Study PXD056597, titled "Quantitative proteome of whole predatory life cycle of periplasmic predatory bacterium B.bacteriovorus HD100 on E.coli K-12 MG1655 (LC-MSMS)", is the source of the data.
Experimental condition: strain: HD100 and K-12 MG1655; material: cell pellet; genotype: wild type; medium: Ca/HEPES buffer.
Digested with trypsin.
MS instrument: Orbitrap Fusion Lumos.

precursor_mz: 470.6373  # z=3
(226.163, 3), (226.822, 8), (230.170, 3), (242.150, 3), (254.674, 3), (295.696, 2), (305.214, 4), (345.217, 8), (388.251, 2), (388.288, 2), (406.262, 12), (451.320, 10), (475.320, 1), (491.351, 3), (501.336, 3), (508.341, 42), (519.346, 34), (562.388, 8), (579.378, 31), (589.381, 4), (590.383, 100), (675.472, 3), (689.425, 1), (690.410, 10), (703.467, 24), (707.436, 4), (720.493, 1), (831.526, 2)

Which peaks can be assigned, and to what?
ion	m/z
y1+	451.320
y1++	226.163
y2+	508.341
y2++	254.674
y3+	579.378
y4+	707.436
b1+	406.262
b2+	519.346
b3+	590.383
b4+	703.467
b5+	831.526
y4-H2O+	689.425
y4-NH3+	690.410
b2-H2O+	501.336
a2+	491.351
a3+	562.388
a4+	675.472
int LQ	242.150
intact tag	305.214

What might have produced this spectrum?
(+304.21)-TLALQAGK(+304.21) (99%)

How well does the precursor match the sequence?
From the calculated m/z, 470.6372, an error of +0.1 ppm follows.